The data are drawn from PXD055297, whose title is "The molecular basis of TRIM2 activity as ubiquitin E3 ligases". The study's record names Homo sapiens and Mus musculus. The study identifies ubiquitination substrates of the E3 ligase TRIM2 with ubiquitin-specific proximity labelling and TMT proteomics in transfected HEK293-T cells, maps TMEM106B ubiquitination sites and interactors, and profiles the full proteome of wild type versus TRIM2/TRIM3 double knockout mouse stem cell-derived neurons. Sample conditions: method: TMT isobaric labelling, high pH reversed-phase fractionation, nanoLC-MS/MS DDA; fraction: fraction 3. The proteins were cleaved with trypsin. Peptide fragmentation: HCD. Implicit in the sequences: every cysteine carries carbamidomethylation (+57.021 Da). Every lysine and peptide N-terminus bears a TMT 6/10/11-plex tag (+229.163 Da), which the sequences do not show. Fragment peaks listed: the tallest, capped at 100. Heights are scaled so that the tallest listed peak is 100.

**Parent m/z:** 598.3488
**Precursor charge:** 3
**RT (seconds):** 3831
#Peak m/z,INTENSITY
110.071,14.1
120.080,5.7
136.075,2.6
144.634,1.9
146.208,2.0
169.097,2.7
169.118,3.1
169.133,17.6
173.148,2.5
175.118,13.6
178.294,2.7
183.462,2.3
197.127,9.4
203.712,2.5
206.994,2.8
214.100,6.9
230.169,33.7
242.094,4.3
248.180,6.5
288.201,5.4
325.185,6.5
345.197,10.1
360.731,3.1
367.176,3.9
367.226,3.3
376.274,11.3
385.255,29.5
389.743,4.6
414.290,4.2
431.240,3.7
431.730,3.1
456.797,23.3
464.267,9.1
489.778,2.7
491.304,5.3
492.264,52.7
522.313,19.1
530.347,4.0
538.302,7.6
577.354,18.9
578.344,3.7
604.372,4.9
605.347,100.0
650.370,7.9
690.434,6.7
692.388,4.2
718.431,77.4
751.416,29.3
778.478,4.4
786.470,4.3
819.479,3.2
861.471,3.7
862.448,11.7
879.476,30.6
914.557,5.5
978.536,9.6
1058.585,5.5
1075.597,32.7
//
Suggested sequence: DFLIPVQTQHPIR
Certainty: confident, 99%
Theoretical neutral mass: 1792.0198 Da
Matched intensity: 81%
Cleavages seen: 12 of 12
Termini: one end was not made by the enzyme
Stretches of unproven order: none
Peak assignments: 605.347 = b3 | 718.431 = b4 | 492.264 = b2 | 230.169 = cleaved tag | 1075.597 = y9 | 879.476 = y7 | 385.255 = y3 | 751.416 = y6 | 522.313 = y4 | 577.354 = a3 | 169.133 = internal PV-CO | 110.071 = imm H | 175.118 = y1 | 862.448 = y7-NH3 | 345.197 = b1 | 978.536 = y8 | 197.127 = internal PV | 464.267 = a2 | 650.370 = y5 | 538.302 = y9²⁺ | 690.434 = a4 | 325.185 = internal PVQ | 120.080 = imm F | 914.557 = b6 | 288.201 = y2 | 431.240 = y7-H2O²⁺ | 861.471 = y7-H2O | 431.730 = y7-NH3²⁺ | 489.778 = y8²⁺